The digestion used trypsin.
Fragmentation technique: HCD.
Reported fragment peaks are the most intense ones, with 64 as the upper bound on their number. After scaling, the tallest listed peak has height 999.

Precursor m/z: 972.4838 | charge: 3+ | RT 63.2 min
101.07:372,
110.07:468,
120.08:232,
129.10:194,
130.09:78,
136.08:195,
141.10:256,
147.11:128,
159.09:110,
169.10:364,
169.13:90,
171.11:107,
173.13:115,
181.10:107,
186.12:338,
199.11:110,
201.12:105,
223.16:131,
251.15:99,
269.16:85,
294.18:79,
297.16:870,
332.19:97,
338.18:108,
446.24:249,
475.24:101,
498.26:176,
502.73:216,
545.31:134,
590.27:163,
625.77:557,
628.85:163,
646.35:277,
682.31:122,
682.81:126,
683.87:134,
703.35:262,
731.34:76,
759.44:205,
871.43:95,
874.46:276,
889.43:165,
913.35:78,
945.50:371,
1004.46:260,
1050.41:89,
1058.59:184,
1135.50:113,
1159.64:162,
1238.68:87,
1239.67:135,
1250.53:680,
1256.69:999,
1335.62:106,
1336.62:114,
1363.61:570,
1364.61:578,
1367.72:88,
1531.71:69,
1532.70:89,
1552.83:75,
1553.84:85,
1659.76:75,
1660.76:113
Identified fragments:
147.11	y1 +K
332.19	y3 +GQ
446.24	y4 +N
545.31	y5 +V
646.35	y6 +T
759.44	y7 +I
874.46	y8 +D
945.50	y9 +A
1058.59	y10 +L
1159.64	y11 +T
1256.69	y12 +P
628.85	y12²⁺
1552.83	y15 +PAQ
201.12	b2 +TV
338.18	b3 +H
475.24	b4 +H
590.27	b5 +D
703.35	b6 +L
889.43	b7 +W
1004.46	b8 +D
502.73	b8²⁺
1135.50	b9 +M
1250.53	b10 +D
625.77	b10²⁺
1363.61	b11 +L
682.31	b11²⁺
1531.71	b13 +PA
1659.76	b14 +Q
129.10	y1-H2O
130.09	y1-NH3
1238.68	y12-H2O
1239.67	y12-NH3
1367.72	y13-NH3
683.87	y13-H2O²⁺
871.43	b7-H2O
173.13	a2
1335.62	a11
141.10	internal-PA-CO
169.10	internal-PA
171.11	internal-PT-CO
181.10	internal-PT-H2O
199.11	internal-PT
297.16	internal-PAQ
498.26	internal-PTLAD
101.07	imm Q
110.07	imm H
159.09	imm W
682.81	b11²⁺ isotope
1336.62	a11 isotope
1364.61	b11 isotope
1532.70	b13 isotope
1553.84	y15 isotope
1660.76	b14 isotope
Assignment: TVHHDLWDMDLPAQPTLADITVNGQK
Confidence: near certain, 99%
Competing matches: n/a
Molecular formula: C128H199N35O41S
Matched intensity: 89%
Cleavages seen: 22 of 25
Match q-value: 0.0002
Neutral mass: 2914.430 Da